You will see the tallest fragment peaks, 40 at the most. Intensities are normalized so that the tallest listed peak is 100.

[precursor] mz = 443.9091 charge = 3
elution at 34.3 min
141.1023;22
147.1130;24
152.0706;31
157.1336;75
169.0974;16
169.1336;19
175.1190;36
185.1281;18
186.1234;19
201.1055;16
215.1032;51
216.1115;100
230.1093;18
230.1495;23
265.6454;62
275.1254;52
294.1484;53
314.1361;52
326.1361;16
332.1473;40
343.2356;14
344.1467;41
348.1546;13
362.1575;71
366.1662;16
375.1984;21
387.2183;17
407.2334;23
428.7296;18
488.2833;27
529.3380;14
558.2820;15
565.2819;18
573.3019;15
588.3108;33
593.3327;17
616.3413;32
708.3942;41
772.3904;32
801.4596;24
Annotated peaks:
175.1190: y1
375.1984: y3
488.2833: y4
616.3413: y5
801.4596: y6
573.3019: y9(2+)
185.1281: b2
157.1336: a2
Sequences that fit:
- ALDTQK(cam)QLAER	good
Modified residues: carbamidomethylation on K6
Chemical formula: C55H96N18O20
Precursor mass error: +0.5 ppm
Backbone bonds with an ion: 6 of 10
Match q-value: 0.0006

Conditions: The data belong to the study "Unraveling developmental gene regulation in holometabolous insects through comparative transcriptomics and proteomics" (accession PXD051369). Organism of origin: Bombyx mori. Conditions of this sample: material: whole animal; time: egg, freshly laid (white); stage: egg. Proteins were digested with trypsin. How were the spectra acquired? On Orbitrap Exploris 480, using HCD.